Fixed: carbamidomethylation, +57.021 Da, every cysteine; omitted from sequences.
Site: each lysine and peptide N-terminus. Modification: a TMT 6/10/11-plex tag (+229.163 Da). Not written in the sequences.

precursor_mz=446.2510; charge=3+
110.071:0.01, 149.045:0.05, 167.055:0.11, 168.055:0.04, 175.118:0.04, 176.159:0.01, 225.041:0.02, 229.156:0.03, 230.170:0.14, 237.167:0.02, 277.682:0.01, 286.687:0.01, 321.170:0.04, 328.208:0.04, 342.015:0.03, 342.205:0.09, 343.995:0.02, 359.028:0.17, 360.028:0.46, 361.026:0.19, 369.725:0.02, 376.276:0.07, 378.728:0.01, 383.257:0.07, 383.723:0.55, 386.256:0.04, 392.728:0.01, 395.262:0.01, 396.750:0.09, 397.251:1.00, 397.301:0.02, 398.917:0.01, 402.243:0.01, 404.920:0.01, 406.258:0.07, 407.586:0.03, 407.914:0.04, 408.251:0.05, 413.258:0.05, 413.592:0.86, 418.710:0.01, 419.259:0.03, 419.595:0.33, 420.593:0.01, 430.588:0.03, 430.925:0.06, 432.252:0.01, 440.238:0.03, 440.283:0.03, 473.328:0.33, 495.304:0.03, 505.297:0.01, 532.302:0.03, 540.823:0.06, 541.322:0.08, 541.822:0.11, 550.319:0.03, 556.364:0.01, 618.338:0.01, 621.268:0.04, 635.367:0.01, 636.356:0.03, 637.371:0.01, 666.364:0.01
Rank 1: ARPET(ph)PK
Posterior probability: 0.95
Mods: phosphorylation on T5
Elemental formula: C50[13C]8H100N13[15N]2O18P
Calculated mass: 1335.7317 Da
Species: Mus musculus
Peak annotations: 229.156 -> b(2)++, 230.170 -> cleaved tag, 237.167 -> y(2)++, 277.682 -> b(3)++, 342.205 -> b(4)++, 376.276 -> y(1)+, 383.723 -> b(5)-H3PO4++, 413.592 -> p-H3PO4+++, 432.252 -> b(6)-H3PO4++, 440.283 -> b(2)-NH3+, 473.328 -> y(2)+, 556.364 -> y(3)-H3PO4+

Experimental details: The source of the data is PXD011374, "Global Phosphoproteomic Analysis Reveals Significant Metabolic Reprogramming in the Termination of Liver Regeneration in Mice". The sample was prepared from Mus musculus. Experimental condition: material: liver; extract: phosphopeptides (IMAC enrichment). Proteolysis was carried out with trypsin. MS2 spectra: HCD, acquired on Q Exactive Plus.